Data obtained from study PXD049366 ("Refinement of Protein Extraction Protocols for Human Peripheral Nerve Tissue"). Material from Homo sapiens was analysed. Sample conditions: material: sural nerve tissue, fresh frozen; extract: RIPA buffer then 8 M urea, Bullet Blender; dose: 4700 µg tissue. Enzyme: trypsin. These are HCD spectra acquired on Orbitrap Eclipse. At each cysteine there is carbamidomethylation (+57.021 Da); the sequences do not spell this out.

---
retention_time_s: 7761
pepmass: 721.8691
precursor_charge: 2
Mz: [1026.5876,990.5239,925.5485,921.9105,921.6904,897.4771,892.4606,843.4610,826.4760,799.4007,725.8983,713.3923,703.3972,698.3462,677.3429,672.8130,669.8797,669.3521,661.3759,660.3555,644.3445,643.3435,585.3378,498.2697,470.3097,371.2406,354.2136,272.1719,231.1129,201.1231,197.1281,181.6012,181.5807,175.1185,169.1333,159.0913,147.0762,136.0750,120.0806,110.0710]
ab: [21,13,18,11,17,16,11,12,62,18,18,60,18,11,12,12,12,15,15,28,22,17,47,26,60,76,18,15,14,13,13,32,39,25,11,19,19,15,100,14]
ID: VASSLWTFSFGLGA (medium)
Neutral mass: 1441.724 Da
Labelled peaks:
147.0762 → y2
698.3462 → y7
799.4007 → y8
644.3445 → b6
892.4606 → b8
120.0806 → immonium F
159.0913 → immonium W